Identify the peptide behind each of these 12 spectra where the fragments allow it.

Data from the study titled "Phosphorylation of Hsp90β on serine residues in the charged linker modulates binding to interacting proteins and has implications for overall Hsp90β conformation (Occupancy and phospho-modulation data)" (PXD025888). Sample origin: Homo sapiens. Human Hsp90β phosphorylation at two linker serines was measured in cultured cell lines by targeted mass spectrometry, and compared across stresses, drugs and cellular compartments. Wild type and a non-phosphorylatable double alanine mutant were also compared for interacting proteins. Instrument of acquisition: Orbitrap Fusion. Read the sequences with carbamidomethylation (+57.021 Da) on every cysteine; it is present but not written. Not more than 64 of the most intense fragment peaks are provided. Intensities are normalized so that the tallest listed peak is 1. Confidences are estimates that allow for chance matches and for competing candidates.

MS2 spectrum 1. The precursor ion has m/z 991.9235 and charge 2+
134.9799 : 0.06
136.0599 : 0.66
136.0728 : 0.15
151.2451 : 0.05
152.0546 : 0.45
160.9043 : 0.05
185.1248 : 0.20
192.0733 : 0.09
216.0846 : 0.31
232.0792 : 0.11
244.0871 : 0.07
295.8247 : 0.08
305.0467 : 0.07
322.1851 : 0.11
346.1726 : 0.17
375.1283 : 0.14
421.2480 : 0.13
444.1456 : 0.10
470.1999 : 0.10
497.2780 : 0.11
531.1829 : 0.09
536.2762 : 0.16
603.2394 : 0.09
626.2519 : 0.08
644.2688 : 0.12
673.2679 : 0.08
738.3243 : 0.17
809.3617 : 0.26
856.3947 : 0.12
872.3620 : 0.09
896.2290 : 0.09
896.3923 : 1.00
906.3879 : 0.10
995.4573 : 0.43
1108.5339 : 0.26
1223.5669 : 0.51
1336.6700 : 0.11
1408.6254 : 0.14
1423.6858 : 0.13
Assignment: SSS[Phospho]MSSIDLVSASDDVHR[Label:13C(6)15N(4)] (prob. 40%); SSSMS[Phospho]SIDLVSASDDVHR[Label:13C(6)15N(4)] (prob. 25%); SS[Phospho]SMSSIDLVSASDDVHR[Label:13C(6)15N(4)] (prob. 20%); S[Phospho]SSMSSIDLVSASDDVHR[Label:13C(6)15N(4)] (prob. 10%)
These differ only in where the modification sits.
Organism: Homo sapiens
Interpreted peaks under the best match: [(896.3923, "y8+"), (1223.5669, "y11+"), (995.4573, "y9+"), (1108.5339, "y10+"), (809.3617, "y7+"), (185.1248, "y1+"), (738.3243, "y6+"), (536.2762, "y4+"), (375.1283, "b4-H3PO4+"), (1423.6858, "y13+"), (421.2480, "y3+"), (1336.6700, "y12+"), (322.1851, "y2+"), (244.0871, "b3-H3PO4+")]

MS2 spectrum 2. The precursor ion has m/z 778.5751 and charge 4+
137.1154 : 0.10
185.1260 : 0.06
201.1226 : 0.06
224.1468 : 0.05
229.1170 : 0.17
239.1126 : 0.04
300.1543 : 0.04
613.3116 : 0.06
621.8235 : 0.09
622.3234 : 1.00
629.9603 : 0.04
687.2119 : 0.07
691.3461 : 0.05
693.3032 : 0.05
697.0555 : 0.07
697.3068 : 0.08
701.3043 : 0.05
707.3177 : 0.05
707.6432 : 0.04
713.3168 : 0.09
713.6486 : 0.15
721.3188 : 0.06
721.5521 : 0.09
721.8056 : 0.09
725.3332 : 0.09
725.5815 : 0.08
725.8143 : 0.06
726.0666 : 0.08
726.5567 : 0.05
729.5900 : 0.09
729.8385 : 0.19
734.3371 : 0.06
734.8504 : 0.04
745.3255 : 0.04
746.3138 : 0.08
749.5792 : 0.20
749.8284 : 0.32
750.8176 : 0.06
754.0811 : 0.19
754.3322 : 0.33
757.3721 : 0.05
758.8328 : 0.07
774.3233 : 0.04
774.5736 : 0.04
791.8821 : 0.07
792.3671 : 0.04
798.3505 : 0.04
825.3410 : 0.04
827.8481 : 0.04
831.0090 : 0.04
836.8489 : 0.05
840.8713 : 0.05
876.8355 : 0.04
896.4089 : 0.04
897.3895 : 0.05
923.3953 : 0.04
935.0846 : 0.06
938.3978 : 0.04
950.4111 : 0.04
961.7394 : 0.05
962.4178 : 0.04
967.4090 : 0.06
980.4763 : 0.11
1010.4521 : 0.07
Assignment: no confident match

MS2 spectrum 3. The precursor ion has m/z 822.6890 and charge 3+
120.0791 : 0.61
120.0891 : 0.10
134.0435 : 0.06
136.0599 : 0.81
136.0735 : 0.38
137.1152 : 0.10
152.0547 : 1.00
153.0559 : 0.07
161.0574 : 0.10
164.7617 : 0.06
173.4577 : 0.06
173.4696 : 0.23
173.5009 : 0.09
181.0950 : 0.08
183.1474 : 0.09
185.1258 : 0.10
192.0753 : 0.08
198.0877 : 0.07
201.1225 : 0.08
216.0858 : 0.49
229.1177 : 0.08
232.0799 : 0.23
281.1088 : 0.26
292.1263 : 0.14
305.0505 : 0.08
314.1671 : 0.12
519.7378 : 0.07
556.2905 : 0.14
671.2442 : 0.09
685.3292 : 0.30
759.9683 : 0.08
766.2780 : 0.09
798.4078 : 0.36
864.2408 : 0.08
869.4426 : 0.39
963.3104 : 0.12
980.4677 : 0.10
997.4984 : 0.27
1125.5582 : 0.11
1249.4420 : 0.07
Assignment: SES[Phospho]PDHMVSQYQQALEEIER[Label:13C(6)15N(4)] (prob. 65%); S[Phospho]ESPDHMVSQYQQALEEIER[Label:13C(6)15N(4)] (prob. 35%)
These differ only in where the modification sits.
Organism: Homo sapiens
Interpreted peaks under the best match: [(869.4426, "y7+"), (136.0735, "Y immonium"), (798.4078, "y6+"), (685.3292, "y5+"), (997.4984, "y8+"), (556.2905, "y4+"), (963.3104, "b8+"), (314.1671, "y2+"), (1125.5582, "y9+"), (185.1258, "y1+"), (980.4677, "y8-NH3+"), (766.2780, "b7-H3PO4+"), (671.2442, "b11++"), (864.2408, "b7+")]

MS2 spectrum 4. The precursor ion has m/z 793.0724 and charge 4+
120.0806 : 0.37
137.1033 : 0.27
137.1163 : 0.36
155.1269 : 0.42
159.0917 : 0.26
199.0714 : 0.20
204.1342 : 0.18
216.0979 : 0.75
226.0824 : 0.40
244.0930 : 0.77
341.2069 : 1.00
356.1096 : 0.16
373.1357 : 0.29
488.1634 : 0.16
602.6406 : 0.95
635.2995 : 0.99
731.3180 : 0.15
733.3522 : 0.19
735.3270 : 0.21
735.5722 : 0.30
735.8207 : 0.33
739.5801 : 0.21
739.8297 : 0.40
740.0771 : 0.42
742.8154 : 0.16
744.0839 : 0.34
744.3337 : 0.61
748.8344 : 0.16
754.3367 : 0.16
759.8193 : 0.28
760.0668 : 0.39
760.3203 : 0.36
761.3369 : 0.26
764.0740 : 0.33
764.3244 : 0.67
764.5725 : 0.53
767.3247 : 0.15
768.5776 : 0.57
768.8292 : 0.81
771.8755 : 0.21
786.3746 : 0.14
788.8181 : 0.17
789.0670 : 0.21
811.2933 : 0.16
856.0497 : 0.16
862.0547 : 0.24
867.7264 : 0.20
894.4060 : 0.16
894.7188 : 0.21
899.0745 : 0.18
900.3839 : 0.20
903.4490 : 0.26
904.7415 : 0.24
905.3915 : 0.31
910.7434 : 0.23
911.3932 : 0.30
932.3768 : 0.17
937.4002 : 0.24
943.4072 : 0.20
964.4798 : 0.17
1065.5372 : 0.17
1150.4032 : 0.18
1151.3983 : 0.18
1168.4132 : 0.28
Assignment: unknown

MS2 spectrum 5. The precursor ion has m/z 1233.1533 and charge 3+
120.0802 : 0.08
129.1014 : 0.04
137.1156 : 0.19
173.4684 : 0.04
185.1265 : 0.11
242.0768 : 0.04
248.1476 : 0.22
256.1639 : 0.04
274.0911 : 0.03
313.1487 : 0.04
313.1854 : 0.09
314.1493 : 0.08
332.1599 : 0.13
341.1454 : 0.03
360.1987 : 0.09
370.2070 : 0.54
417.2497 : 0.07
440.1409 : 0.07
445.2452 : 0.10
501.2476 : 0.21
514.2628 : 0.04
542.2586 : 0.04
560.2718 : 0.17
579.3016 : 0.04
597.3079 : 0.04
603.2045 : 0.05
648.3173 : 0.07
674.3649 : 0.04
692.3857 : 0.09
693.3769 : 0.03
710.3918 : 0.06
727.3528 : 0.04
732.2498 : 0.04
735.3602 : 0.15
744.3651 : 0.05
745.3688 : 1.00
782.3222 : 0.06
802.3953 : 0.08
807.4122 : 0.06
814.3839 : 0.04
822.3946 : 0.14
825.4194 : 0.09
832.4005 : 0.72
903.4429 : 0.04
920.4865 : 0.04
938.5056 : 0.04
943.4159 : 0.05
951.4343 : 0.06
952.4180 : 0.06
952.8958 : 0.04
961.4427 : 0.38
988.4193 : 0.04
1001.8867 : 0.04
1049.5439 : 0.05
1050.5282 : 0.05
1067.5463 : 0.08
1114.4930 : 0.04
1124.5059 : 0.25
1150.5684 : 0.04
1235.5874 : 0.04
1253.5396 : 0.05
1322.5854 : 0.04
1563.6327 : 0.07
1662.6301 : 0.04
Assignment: EK[Label:13C(6)15N(2)]PSFIDLETFNAGS[Phospho]DVGS[Phospho]DS[Phospho]EYESPFMGGAR[Label:13C(6)15N(4)] (prob. 55%); EK[Label:13C(6)15N(2)]PSFIDLET[Phospho]FNAGS[Phospho]DVGSDS[Phospho]EYESPFMGGAR[Label:13C(6)15N(4)] (prob. 20%); EK[Label:13C(6)15N(2)]PSFIDLET[Phospho]FNAGSDVGS[Phospho]DS[Phospho]EYESPFMGGAR[Label:13C(6)15N(4)] (prob. 15%); EK[Label:13C(6)15N(2)]PSFIDLET[Phospho]FNAGS[Phospho]DVGS[Phospho]DSEYESPFMGGAR[Label:13C(6)15N(4)] (prob. 10%)
These differ only in where the modification sits.
Organism: Homo sapiens
Interpreted peaks under the best match: [(745.3688, "y7+"), (832.4005, "y8+"), (370.2070, "y4+"), (961.4427, "y9+"), (1124.5059, "y10+"), (248.1476, "b2-H2O+"), (501.2476, "y5+"), (560.2718, "internal PSFID"), (332.1599, "internal PSF"), (185.1265, "y1+"), (445.2452, "internal PSFI"), (692.3857, "b6-H2O+"), (313.1854, "y3+"), (825.4194, "b7+"), (1067.5463, "b9+"), (120.0802, "F immonium"), (314.1493, "internal PSF-H2O"), (648.3173, "y6+"), (807.4122, "b7-H2O+"), (710.3918, "b6+"), (1253.5396, "y11+"), (1050.5282, "b9-NH3+"), (1049.5439, "b9-H2O+"), (579.3016, "b5-H2O+"), (938.5056, "b8+"), (256.1639, "y2+"), (814.3839, "y8-H2O+"), (597.3079, "b5+")]

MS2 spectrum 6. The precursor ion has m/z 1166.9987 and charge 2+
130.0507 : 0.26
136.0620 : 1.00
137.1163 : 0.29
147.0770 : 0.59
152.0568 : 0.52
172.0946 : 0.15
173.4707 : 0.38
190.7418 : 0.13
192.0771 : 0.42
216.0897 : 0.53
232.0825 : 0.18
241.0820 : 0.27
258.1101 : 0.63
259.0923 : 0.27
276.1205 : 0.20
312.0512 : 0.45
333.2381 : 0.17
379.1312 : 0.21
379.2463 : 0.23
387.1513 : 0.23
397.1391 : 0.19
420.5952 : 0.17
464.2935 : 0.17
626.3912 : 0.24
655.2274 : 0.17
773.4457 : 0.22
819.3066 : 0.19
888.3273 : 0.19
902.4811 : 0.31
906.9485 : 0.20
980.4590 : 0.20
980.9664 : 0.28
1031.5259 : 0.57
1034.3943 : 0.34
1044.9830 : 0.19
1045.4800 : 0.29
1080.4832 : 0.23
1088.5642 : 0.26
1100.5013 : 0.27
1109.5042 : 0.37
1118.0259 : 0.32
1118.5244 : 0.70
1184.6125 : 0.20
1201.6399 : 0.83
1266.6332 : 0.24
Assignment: K[Label:13C(6)15N(2)]LEK[Label:13C(6)15N(2)]EEEEGISQES[Phospho]SEEEQ (prob. 50%); K[Label:13C(6)15N(2)]LEK[Label:13C(6)15N(2)]EEEEGISQESS[Phospho]EEEQ (prob. 35%); K[Label:13C(6)15N(2)]LEK[Label:13C(6)15N(2)]EEEEGIS[Phospho]QESSEEEQ (prob. 10%)
These differ only in where the modification sits.
Organism: Homo sapiens
Interpreted peaks under the best match: [(1201.6399, "b10+"), (1118.5244, "precursor-H3PO4++ 13C"), (258.1101, "y2-H2O+"), (147.0770, "y1+"), (1031.5259, "b8+"), (1034.3943, "y9-H3PO4+"), (1118.0259, "precursor-H3PO4++"), (902.4811, "b7+"), (1045.4800, "b18-H3PO4++ 13C"), (980.9664, "b17-H3PO4++ 13C"), (259.0923, "y2-NH3+"), (1088.5642, "b9+"), (130.0507, "y1-NH3+"), (626.3912, "b5-H2O+"), (379.2463, "b3+"), (387.1513, "y3-H2O+"), (773.4457, "b6+"), (980.4590, "b17-H3PO4++"), (276.1205, "y2+"), (1184.6125, "b10-NH3+"), (819.3066, "y7-H3PO4+"), (1044.9830, "b18-H3PO4++")]

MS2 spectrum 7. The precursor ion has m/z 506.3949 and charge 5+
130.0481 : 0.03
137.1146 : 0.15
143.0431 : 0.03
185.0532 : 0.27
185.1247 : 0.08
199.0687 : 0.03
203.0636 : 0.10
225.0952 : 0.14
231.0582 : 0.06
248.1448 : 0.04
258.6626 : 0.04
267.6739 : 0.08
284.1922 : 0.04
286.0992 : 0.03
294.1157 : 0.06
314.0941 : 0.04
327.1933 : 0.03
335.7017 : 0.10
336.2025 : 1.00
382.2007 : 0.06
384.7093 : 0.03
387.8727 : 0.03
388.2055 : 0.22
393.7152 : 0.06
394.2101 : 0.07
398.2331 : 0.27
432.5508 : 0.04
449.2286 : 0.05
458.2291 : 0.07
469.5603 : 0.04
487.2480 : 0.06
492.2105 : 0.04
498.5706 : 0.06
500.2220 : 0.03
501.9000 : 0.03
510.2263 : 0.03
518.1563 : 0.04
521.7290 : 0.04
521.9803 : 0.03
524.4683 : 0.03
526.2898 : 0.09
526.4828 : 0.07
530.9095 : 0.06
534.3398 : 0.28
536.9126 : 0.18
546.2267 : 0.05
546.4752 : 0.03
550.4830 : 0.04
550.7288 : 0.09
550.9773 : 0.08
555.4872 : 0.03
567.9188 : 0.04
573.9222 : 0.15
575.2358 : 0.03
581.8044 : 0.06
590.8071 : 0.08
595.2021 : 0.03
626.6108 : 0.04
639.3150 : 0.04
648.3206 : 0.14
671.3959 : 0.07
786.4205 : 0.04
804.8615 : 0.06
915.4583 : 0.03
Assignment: DDSHS[Phospho]AEDS[Phospho]EDEK[Label:13C(6)15N(2)]EDHK[Label:13C(6)15N(2)]NVR[Label:13C(6)15N(4)] (prob. 60%); DDS[Phospho]HSAEDS[Phospho]EDEK[Label:13C(6)15N(2)]EDHK[Label:13C(6)15N(2)]NVR[Label:13C(6)15N(4)] (prob. 40%)
These differ only in where the modification sits.
Organism: Homo sapiens
Interpreted peaks under the best match: [(336.2025, "y5++"), (534.3398, "y4+"), (398.2331, "y3+"), (225.0952, "internal SH"), (648.3206, "y10++"), (203.0636, "a2+"), (526.2898, "y8++"), (590.8071, "y9++"), (267.6739, "y4++"), (185.1247, "y1+"), (394.2101, "y9+++"), (671.3959, "y5+"), (231.0582, "b2+"), (804.8615, "y13-H3PO4++"), (393.7152, "y6++"), (581.8044, "y9-H2O++"), (449.2286, "y7-H2O++"), (432.5508, "y10+++"), (284.1922, "y2+"), (639.3150, "y10-H2O++"), (786.4205, "y6+"), (595.2021, "b6-H3PO4+"), (510.2263, "internal EDEK[Label:13C(6)15N(2)]"), (915.4583, "y7+"), (384.7093, "y6-H2O++")]

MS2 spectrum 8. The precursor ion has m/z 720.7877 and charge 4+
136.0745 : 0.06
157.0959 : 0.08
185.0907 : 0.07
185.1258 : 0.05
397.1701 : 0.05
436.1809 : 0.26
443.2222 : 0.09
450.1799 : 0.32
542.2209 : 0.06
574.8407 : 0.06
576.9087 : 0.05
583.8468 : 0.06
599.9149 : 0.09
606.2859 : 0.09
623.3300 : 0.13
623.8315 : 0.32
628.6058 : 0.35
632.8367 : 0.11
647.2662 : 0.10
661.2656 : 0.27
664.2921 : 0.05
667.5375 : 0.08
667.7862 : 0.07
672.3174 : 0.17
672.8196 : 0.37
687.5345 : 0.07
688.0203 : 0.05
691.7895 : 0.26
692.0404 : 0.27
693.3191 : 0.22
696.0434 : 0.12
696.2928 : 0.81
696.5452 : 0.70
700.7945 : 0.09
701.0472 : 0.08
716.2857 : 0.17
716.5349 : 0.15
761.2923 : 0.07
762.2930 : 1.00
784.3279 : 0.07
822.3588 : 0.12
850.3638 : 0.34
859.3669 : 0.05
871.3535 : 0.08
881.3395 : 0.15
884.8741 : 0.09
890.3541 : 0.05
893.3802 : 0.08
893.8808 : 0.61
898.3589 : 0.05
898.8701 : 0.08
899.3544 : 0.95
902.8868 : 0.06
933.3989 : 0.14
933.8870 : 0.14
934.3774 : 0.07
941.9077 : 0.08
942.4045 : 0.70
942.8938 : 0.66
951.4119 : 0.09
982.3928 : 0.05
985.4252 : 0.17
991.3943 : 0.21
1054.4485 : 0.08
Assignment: DR[Label:13C(6)15N(4)]DYSDHPSGGSYR[Label:13C(6)15N(4)]DS[Phospho]YESYGNSR[Label:13C(6)15N(4)] (prob. 65%); DR[Label:13C(6)15N(4)]DYSDHPSGGS[Phospho]YR[Label:13C(6)15N(4)]DSYESYGNSR[Label:13C(6)15N(4)] (prob. 30%)
These differ only in where the modification sits.
Interpreted peaks under the best match: [(762.2930, "b6+"), (899.3544, "b7+"), (696.2928, "precursor-H3PO4++++"), (942.4045, "y17-H3PO4++"), (696.5452, "precursor-H3PO4++++ 13C"), (942.8938, "y17-H3PO4++ 13C"), (893.8808, "y16-H3PO4++"), (850.3638, "y15-H3PO4++"), (450.1799, "b7++"), (661.2656, "y17+++"), (692.0404, "y23++++"), (693.3191, "y6+"), (991.3943, "y17++"), (716.2857, "precursor-H2O++++"), (985.4252, "y8+"), (881.3395, "b7-H2O+"), (716.5349, "precursor-NH3++++"), (822.3588, "y7+"), (647.2662, "b5+"), (443.2222, "y4+"), (606.2859, "y5+"), (1054.4485, "y9-H3PO4+"), (871.3535, "a7+"), (185.0907, "y3-NH3++"), (542.2209, "b9++"), (136.0745, "Y immonium"), (185.1258, "y1+"), (890.3541, "y15-H2O++"), (576.9087, "b15+++"), (982.3928, "y17-H2O++"), (397.1701, "b3+")]

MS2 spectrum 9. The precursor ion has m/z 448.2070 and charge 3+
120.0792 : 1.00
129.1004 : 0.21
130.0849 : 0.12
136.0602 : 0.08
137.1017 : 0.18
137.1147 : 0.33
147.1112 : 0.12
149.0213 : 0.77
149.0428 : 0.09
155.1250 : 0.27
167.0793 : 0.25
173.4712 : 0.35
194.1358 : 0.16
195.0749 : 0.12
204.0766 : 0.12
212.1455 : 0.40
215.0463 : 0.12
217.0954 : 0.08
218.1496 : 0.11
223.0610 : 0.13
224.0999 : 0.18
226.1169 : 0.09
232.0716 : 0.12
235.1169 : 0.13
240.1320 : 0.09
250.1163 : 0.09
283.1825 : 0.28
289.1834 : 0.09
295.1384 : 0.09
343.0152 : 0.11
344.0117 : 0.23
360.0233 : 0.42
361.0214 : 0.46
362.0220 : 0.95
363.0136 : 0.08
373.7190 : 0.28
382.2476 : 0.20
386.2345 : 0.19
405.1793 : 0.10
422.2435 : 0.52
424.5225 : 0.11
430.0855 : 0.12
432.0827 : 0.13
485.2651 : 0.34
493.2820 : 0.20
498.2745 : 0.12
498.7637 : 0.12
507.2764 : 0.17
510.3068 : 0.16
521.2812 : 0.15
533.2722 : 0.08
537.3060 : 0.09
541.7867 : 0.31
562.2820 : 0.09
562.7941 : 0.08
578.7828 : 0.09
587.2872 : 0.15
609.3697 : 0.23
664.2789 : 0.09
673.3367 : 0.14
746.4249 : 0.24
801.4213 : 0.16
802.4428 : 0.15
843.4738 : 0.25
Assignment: ACS[Phospho]TPHVQVAGK[Label:13C(6)15N(2)] (prob. 70%); ACST[Phospho]PHVQVAGK[Label:13C(6)15N(2)] (prob. 25%)
These differ only in where the modification sits.
Organism: Homo sapiens
Interpreted peaks under the best match: [(422.2435, "y8++"), (212.1455, "y2+"), (137.1147, "y1-H2O+"), (283.1825, "y3+"), (373.7190, "y7++"), (155.1250, "y1+"), (843.4738, "y8+"), (746.4249, "y7+"), (609.3697, "y6+"), (382.2476, "y4+"), (493.2820, "y5-NH3+"), (507.2764, "y10-H3PO4++"), (194.1358, "y2-H2O+"), (510.3068, "y5+"), (587.2872, "y11-H3PO4++"), (204.0766, "a2+"), (232.0716, "b2+"), (424.5225, "y11+++")]

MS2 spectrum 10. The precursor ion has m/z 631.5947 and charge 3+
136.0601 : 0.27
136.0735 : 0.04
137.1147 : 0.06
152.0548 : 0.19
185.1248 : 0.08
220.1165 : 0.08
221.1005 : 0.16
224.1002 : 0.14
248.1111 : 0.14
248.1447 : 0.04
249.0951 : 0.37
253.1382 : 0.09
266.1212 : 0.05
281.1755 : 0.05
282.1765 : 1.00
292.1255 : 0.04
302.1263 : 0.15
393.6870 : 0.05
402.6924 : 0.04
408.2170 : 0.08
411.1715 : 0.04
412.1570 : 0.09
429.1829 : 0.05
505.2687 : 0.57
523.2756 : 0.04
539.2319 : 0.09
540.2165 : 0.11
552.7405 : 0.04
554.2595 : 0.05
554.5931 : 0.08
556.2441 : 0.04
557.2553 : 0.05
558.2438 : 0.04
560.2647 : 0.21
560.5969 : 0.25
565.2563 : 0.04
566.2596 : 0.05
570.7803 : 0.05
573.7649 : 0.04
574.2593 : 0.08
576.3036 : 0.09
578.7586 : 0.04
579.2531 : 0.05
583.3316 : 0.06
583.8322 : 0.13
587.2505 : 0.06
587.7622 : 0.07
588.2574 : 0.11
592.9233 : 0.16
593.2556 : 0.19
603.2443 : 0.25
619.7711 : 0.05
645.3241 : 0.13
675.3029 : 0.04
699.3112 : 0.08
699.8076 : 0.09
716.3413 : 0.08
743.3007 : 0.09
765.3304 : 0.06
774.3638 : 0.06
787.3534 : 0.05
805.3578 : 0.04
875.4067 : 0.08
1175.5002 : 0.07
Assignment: QHYQK[Label:13C(6)15N(2)]ETES[Phospho]APGS[Phospho]PR[Label:13C(6)15N(4)] (prob. 95%)
Formula: C60[13C]12H113N17[15N]6O32P2 | Share of listed intensity explained: 50% | Organism: Homo sapiens
Interpreted peaks: [(282.1765, "y2+"), (505.2687, "y5-H3PO4+"), (249.0951, "b2-NH3+"), (603.2443, "y5+"), (302.1263, "y5++"), (248.1111, "b2-H2O+"), (540.2165, "b4-NH3+"), (743.3007, "y7-H3PO4+"), (253.1382, "y5-H3PO4++"), (576.3036, "y6-H3PO4+"), (539.2319, "b4-H2O+"), (412.1570, "b3-NH3+"), (185.1248, "y1+"), (408.2170, "y4-H3PO4+"), (765.3304, "y13-H3PO4++"), (429.1829, "b3+"), (266.1212, "b2+"), (619.7711, "y11-H3PO4++"), (136.0735, "Y immonium"), (402.6924, "b6-H2O++"), (292.1255, "internal YQ"), (411.1715, "b3-H2O+"), (805.3578, "b6-NH3+")]

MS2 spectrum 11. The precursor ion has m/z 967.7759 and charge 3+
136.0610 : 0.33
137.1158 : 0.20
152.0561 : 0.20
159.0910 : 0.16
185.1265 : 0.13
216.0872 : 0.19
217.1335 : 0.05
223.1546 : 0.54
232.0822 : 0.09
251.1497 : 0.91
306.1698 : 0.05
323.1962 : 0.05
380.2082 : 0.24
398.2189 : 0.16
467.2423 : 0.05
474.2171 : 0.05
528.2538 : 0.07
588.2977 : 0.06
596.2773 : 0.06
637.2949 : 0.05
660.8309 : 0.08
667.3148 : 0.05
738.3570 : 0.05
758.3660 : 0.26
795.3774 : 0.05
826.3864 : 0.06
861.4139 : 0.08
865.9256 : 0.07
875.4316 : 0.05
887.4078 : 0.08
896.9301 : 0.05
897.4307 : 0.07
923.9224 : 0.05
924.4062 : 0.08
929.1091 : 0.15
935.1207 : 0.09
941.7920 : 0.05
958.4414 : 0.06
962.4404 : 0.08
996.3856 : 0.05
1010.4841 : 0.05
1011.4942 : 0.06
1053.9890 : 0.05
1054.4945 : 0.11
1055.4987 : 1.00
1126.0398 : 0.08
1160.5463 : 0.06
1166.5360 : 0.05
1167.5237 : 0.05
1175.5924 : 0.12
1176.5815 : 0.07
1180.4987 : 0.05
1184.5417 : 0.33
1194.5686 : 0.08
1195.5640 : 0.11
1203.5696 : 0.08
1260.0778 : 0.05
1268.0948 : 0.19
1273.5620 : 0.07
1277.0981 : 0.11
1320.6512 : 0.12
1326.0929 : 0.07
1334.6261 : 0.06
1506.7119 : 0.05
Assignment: HLFSS[Phospho]TENLAAGSWK[Label:13C(6)15N(2)]EPAEGGGLSSDR[Label:13C(6)15N(4)] (prob. 45%); HLFS[Phospho]STENLAAGSWK[Label:13C(6)15N(2)]EPAEGGGLSSDR[Label:13C(6)15N(4)] (prob. 35%); HLFSST[Phospho]ENLAAGSWK[Label:13C(6)15N(2)]EPAEGGGLSSDR[Label:13C(6)15N(4)] (prob. 20%)
These differ only in where the modification sits.
Organism: Homo sapiens
Interpreted peaks under the best match: [(1055.4987, "y11+"), (251.1497, "b2+"), (223.1546, "a2+"), (1184.5417, "y12+"), (758.3660, "y8+"), (380.2082, "b3-H2O+"), (159.0910, "W immonium"), (398.2189, "b3+"), (185.1265, "y1+"), (1320.6512, "y13+"), (1277.0981, "y25-H3PO4++"), (935.1207, "precursor-H3PO4+++"), (660.8309, "y13++"), (1203.5696, "y24-H3PO4++"), (887.4078, "y9+"), (861.4139, "y17++"), (528.2538, "y11++"), (1326.0929, "y25++"), (897.4307, "y18++ 13C"), (958.4414, "y10+"), (1011.4942, "b9-H3PO4+"), (474.2171, "y4+"), (323.1962, "internal WK[Label:13C(6)15N(2)]"), (996.3856, "b8+"), (923.9224, "b16++"), (1166.5360, "y12-H2O+"), (467.2423, "b4-H2O+"), (1180.4987, "b10+"), (1506.7119, "y14+"), (1010.4841, "y20++"), (1167.5237, "y12-NH3+"), (896.9301, "y18++")]

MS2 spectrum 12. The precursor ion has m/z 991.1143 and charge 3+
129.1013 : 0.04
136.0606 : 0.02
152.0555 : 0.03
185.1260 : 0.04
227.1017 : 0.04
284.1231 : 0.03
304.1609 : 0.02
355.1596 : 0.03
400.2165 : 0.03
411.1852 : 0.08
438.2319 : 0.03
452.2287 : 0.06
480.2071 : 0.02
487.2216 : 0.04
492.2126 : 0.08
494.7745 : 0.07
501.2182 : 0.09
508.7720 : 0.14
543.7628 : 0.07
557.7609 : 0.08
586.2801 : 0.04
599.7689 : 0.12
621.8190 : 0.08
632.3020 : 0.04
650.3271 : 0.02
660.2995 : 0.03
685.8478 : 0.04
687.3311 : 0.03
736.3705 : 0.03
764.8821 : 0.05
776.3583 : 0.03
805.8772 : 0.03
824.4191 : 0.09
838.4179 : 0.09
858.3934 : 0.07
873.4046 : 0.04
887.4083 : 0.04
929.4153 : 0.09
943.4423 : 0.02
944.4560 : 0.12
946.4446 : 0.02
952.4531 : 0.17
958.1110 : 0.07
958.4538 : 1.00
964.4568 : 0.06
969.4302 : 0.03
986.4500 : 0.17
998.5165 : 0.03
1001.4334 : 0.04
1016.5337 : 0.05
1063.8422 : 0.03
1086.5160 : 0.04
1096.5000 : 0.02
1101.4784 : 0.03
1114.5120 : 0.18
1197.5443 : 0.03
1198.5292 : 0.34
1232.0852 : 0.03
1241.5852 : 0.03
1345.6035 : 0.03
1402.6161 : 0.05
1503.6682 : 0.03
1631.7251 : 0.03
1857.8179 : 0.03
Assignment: R[Label:13C(6)15N(4)]EDS[Phospho]R[Label:13C(6)15N(4)]GSLIPEGATGFPDQGNTGENTR[Label:13C(6)15N(4)] (prob. 80%); R[Label:13C(6)15N(4)]EDSR[Label:13C(6)15N(4)]GS[Phospho]LIPEGATGFPDQGNTGENTR[Label:13C(6)15N(4)] (prob. 20%)
These differ only in where the modification sits.
Organism: Homo sapiens
Interpreted peaks under the best match: [(958.4538, "precursor-H3PO4+++"), (1198.5292, "y11+"), (1114.5120, "b9+"), (986.4500, "y9+"), (508.7720, "b9-H3PO4++"), (944.4560, "b18-H3PO4++"), (599.7689, "y11++"), (838.4179, "b16-H3PO4++"), (501.2182, "b8++"), (929.4153, "y18++"), (557.7609, "b9++"), (621.8190, "b11-H3PO4++"), (411.1852, "b3+"), (492.2126, "b8-H2O++"), (858.3934, "y8+"), (452.2287, "b8-H3PO4++"), (764.8821, "b15-H3PO4++"), (1402.6161, "y13+"), (1016.5337, "b9-H3PO4+"), (887.4083, "b16++"), (1001.4334, "b8+"), (685.8478, "b13-H3PO4++"), (1086.5160, "a9+"), (586.2801, "y5+"), (227.1017, "internal PE"), (185.1260, "y1+"), (400.2165, "y3+"), (355.1596, "internal PEGA"), (1857.8179, "y18+"), (284.1231, "internal PEG"), (969.4302, "y9-NH3+"), (1101.4784, "y10+"), (1631.7251, "y16+"), (1503.6682, "y14+"), (736.3705, "b14-H3PO4++"), (776.3583, "b14-H2O++"), (1345.6035, "y12+"), (687.3311, "y6+"), (1232.0852, "y24-H3PO4++"), (1096.5000, "b9-H2O+"), (480.2071, "b4-H3PO4+"), (650.3271, "b12-H3PO4++")]